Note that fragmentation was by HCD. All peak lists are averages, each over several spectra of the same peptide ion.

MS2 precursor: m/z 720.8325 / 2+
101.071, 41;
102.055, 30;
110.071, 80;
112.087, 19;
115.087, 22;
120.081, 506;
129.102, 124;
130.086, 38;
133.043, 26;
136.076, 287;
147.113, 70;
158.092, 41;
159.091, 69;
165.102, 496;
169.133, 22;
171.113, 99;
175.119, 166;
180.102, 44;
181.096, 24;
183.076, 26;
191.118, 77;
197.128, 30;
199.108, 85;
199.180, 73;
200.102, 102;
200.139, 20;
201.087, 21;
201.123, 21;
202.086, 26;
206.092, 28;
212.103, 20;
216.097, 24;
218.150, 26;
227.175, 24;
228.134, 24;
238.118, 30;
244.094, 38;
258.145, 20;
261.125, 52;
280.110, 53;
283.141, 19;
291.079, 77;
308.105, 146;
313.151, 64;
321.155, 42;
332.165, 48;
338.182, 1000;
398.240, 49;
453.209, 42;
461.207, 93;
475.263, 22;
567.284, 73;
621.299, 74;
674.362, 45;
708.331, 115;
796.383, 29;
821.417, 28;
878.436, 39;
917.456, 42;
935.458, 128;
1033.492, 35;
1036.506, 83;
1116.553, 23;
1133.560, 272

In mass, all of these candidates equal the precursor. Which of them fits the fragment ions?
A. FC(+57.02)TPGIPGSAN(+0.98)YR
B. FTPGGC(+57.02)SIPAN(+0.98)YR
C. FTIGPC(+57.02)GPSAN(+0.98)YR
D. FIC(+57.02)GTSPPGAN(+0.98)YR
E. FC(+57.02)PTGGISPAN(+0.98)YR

Candidate E: FC(+57.02)PTGGISPAN(+0.98)YR. Matched fragment ions of the b and y series: 8 for A, 5 for B, 4 for C, 3 for D and 12 for E.

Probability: 0.99
Labelled peaks:
175.119	y1+
338.182	y2+
453.209	y3+
621.299	y5+
708.331	y6+
821.417	y7+
878.436	y8+
935.458	y9+
1036.506	y10+
1133.560	y11+
567.284	y11++
308.105	b2+
158.092	y1-NH3+
321.155	y2-NH3+
917.456	y9-H2O+
280.110	a2+
171.113	int GI
181.096	int PT-H2O
199.108	int PT
201.123	int IS
216.097	int TGG
228.134	int GGI
258.145	int GIS
313.151	int PTGG
112.087	immonium R-NH3
120.081	immonium F
133.043	immonium C(cam)
136.076	immonium Y